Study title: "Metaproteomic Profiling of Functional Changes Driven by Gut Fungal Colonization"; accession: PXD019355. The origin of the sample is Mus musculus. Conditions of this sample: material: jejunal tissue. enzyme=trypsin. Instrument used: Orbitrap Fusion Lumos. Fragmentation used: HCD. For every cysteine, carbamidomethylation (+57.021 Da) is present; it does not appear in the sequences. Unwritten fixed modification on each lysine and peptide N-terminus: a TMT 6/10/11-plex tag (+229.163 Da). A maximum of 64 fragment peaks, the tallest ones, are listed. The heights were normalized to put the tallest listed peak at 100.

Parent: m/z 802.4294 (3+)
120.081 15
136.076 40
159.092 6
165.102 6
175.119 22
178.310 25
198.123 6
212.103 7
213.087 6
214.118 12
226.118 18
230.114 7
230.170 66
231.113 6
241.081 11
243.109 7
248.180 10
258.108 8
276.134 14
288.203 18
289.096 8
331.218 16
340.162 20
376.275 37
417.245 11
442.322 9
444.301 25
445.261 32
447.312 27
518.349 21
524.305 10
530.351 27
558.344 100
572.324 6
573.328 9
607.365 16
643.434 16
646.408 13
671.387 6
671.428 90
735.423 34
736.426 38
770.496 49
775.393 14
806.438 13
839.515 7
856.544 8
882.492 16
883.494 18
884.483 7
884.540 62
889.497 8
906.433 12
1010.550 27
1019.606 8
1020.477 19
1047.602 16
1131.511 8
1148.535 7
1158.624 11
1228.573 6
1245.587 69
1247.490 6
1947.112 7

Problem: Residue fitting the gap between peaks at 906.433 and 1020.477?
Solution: Delta = 114.044; match: asparagine (N) (residue mass 114.043).

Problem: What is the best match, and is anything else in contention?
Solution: TNLIVNYLPQNMTQEELR
Assignment confidence: very strong

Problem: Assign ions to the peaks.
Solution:
* 558.344 = b3+
* 671.428 = b4+
* 1245.587 = y10+
* 230.170 = whole tag
* 884.540 = b6+
* 770.496 = b5+
* 136.076 = imm Y
* 445.261 = b2+
* 530.351 = a3+
* 175.119 = y1+
* 340.162 = internal PQN
* 1020.477 = y8+
* 288.203 = y2+
* 226.118 = internal PQ
* 1047.602 = b7+
* 643.434 = a4+
* 331.218 = b1+
* 775.393 = y6+
* 906.433 = y7+
* 214.118 = internal VN
* 417.245 = y3+
* 258.108 = internal QE
* 1019.606 = a7+
* 1131.511 = y9-NH3+
* 856.544 = a6+
* 230.114 = internal TQ
* 1148.535 = y9+
* 243.109 = internal QN
* 212.103 = internal TQ-H2O
* 198.123 = internal PQ-CO
Probably mixed in: TIYQFQFQEALCQAAK, charge 3, m/z 802.09; its peaks: y1+ 376.275, b2+ 444.301, y2+ 447.312, y3+ 518.349, b3+ 607.365, y4+ 646.408, b4+ 735.423, y5+ 806.438, b5+ 882.492, b6+ 1010.550